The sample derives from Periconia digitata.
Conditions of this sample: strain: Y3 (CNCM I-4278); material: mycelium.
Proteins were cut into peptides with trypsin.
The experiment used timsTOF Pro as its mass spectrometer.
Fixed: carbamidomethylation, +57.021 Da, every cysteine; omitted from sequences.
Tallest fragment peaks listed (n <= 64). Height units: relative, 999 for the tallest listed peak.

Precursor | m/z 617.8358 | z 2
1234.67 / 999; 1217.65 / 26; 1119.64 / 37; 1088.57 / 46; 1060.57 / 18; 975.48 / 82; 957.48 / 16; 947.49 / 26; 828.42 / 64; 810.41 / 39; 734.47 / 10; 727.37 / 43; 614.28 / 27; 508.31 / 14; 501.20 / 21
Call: DRNDLITFLK (99%)
Monoisotopic mass: 1233.6717 Da
Precursor error: -11.9 ppm
Explained intensity: 98%
Bonds covered: 7 of 9
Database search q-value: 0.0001
Protein: Cytochrome c (PDIGIT_LOCUS12713, A0A9W4UR09)
Location: 143-152
Observed mass: 1233.657 Da
Residues whose order the peaks leave open: R2-D4
Peak annotations: b4 (501.20), y4 (508.31), b5 (614.28), b6 (727.37), y6 (734.47), b7-H2O (810.41), b7 (828.42), a8 (947.49), b8-H2O (957.48), b8 (975.48), a9 (1060.57), b9 (1088.57), y9 (1119.64), precursor (1234.67)